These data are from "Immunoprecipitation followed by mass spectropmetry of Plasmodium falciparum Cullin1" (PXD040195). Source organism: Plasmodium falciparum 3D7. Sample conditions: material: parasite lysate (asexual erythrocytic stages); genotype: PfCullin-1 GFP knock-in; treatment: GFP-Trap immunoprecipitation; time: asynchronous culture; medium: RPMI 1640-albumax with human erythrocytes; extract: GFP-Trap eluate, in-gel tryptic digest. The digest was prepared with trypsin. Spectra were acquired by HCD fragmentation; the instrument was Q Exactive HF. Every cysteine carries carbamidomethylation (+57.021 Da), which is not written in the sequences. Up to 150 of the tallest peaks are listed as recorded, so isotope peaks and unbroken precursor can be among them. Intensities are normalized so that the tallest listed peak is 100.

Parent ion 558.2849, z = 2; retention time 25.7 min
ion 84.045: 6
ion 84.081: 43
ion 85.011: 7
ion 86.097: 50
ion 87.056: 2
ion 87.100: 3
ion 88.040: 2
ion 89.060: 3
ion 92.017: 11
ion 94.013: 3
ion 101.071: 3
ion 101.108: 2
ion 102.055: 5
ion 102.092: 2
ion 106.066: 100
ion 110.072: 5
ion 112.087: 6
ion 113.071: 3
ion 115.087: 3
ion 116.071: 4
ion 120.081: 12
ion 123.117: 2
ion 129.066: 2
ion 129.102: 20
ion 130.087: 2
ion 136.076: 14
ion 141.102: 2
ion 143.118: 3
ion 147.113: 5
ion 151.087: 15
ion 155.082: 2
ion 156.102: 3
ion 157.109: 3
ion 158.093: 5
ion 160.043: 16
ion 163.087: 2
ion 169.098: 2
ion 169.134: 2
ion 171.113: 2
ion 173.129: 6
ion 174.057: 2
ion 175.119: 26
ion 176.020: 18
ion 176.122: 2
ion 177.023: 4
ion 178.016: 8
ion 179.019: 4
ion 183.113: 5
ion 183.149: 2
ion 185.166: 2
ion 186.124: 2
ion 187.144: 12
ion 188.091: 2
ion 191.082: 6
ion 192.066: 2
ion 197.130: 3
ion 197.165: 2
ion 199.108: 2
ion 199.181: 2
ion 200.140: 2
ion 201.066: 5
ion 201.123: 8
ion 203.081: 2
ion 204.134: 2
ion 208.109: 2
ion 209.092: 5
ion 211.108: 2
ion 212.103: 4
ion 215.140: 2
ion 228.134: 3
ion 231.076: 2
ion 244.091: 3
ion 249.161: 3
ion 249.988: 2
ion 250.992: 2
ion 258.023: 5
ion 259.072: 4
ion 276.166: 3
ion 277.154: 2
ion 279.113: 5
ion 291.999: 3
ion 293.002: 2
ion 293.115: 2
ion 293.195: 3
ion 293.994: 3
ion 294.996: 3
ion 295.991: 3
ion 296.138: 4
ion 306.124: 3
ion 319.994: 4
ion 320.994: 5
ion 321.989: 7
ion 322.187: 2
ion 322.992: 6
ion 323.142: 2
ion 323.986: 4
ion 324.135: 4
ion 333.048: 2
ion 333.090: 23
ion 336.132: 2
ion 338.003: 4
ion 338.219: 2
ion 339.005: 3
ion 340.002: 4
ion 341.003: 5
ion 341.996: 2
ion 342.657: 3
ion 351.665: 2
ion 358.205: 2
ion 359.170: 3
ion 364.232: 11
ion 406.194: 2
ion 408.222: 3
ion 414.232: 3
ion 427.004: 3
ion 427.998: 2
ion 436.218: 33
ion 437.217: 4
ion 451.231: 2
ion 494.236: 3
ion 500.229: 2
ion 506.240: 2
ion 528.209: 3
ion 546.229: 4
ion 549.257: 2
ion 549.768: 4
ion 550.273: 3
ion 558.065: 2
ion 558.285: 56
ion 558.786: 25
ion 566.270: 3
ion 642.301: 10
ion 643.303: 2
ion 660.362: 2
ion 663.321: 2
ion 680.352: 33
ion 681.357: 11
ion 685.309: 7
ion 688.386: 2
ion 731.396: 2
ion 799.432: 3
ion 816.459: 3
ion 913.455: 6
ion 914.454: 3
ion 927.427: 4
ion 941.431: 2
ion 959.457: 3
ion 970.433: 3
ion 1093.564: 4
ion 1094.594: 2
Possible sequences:
1. KGLDPNFFR and a sodium ion in place of a proton (+21.982 Da), position not fixed by the fragments (90%)
Neutral mass: 1114.555 Da
Peak assignments:
ion	m/z
Imm-K-NH3	84.081
Imm-L/I	86.097
Imm-N	87.056
Imm-L/I iso1	87.100
a1	101.108
Imm-R-NH3	112.087
Imm-F	120.081
y1-H2O	157.109
y1-NH3	158.093
b2-NH3	169.098
y1	175.119
y1 iso1	176.122
b2	186.124
y2	322.187
internal PNF	359.170
a4	408.222
b4	436.218
b4 iso1	437.217
y8^2+	494.236
internal PNFF	506.240
parent-NH3^2+	549.768
parent-NH3^2+ iso1	550.273
parent^2+	558.285
parent^2+ iso1	558.786
y4-NH3	566.270
y5-NH3	663.321
y5	680.352
y5 iso1	681.357
y8-NH3	970.433